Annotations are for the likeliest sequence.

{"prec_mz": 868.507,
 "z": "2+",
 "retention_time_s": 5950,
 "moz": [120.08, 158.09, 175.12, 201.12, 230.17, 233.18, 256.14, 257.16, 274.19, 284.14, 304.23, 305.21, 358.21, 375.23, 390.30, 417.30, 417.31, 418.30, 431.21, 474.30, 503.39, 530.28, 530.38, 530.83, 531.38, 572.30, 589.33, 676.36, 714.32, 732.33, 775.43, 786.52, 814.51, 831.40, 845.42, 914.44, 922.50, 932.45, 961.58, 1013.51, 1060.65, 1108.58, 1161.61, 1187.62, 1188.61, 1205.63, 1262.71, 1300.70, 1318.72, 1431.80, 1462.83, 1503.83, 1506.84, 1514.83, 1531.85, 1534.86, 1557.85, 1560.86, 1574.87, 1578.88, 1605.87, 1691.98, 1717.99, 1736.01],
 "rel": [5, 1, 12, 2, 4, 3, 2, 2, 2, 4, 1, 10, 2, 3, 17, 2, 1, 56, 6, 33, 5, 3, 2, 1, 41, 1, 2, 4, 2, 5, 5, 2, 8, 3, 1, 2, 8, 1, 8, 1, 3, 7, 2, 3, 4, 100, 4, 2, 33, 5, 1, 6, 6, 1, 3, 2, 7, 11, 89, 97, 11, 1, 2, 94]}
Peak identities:
175.12 y(1)
274.19 y(2)
375.23 y(3)
474.30 y(4)
589.33 y(5)
676.36 y(6)
775.43 y(7)
922.50 y(8)
1108.58 y(9)
1205.63 y(10)
1318.72 y(11)
418.30 b(1)
531.38 b(2)
814.51 b(4)
961.58 b(5)
1060.65 b(6)
1262.71 b(8)
1462.83 b(10)
158.09 y(1)-NH3
257.16 y(2)-NH3
358.21 y(3)-NH3
572.30 y(5)-NH3
1187.62 y(10)-H2O
1188.61 y(10)-NH3
1300.70 y(11)-H2O
390.30 a(1)
503.39 a(2)
786.52 a(4)
1736.01 precursor
201.12 int(VT)
256.14 int(PW-CO)
284.14 int(PW)
431.21 int(PWF)
530.28 int(PWFV)
732.33 int(PWFVSD)
120.08 immonium F
305.21 whole tag
Interpretation: (tmtpro)-IIPWFVSDVTVR
Chance of being right: 99%
Also possible: -
Modified residues: a TMTpro tag on the N-terminus
Protein's organism: Rattus norvegicus
Precursor neutral mass: 1734.999 Da

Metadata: Organism: Rattus norvegicus. Conditions of this sample: material: hippocampus; time: aged (70 weeks old at start); tmt mix: ethanol gavage and water gavage rats; fraction: 24. Digestion: trypsin. The mass spectrometer used for acquisition was Q Exactive HF.